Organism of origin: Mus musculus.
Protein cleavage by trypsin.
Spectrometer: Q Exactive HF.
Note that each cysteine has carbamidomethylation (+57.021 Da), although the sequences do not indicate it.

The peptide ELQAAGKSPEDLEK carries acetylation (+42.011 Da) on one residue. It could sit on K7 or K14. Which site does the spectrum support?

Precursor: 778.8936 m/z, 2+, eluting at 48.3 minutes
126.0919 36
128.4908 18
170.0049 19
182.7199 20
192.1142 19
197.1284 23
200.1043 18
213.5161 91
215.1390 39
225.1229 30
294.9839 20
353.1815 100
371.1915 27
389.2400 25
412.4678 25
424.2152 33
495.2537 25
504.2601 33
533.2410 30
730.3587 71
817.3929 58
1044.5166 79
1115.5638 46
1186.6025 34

The modification is on K7: ELQAAGK(+42.01)SPEDLEK. Ion evidence (y_4 at 504.2601, y_6 at 730.3587 and y_7 at 817.3929) fits K7, not K14.

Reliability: 99%
Identified fragments: 126.0919 [immonium K(ac)-NH3]; 200.1043 [int QA]; 215.1390 [a_2]; 225.1229 [b_2-H2O]; 353.1815 [b_3-H2O]; 371.1915 [b_3]; 389.2400 [y_3]; 424.2152 [b_4-H2O]; 495.2537 [b_5-H2O]; 504.2601 [y_4]; 730.3587 [y_6]; 817.3929 [y_7]; 1044.5166 [y_9]; 1115.5638 [y_10]; 1186.6025 [y_11]